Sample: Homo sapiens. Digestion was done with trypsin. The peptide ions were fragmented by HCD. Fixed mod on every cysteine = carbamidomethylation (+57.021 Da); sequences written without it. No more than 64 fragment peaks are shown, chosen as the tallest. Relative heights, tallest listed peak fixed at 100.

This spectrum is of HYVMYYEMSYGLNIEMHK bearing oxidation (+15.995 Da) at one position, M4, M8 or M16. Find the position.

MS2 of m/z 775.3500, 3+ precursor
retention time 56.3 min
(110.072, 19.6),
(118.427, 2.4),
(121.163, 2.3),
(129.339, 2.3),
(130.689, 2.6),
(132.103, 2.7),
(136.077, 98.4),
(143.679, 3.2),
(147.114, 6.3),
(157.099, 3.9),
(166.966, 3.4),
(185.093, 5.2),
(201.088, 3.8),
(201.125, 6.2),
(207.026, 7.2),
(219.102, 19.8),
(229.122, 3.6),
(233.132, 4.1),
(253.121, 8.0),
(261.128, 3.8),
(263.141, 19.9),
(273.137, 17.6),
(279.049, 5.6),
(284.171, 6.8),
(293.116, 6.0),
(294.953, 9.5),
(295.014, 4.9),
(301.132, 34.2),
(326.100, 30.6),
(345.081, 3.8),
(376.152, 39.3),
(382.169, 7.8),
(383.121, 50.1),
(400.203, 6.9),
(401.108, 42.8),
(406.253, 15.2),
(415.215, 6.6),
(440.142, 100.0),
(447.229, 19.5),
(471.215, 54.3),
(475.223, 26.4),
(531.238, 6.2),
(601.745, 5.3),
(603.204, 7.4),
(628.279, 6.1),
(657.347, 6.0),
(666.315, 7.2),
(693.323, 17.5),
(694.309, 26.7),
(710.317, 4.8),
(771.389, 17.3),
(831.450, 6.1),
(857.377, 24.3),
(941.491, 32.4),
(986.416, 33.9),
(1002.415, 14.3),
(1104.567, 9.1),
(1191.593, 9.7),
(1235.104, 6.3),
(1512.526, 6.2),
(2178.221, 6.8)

So it is M8: HYVMYYEM[Oxidation]SYGLNIEMHK. What is seen for b5 at 694.309, b6 at 857.377 and b7 at 986.416 fits M8 and does not fit M4. y6 at 771.389, y8 at 941.491 and y10 at 1191.593 can be explained by M8 but not by M16.

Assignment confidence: very high, 99%
Peaks accounted for: 110.072 -> imm. H, 136.077 -> imm. Y, 147.114 -> y1, 273.137 -> a2, 284.171 -> y2, 301.132 -> b2, 400.203 -> b3, 415.215 -> y3, 531.238 -> b4, 601.745 -> b9-H2O^2+, 657.347 -> y5, 666.315 -> a5, 694.309 -> b5, 771.389 -> y6, 857.377 -> b6, 941.491 -> y8, 986.416 -> b7, 1104.567 -> y9, 1191.593 -> y10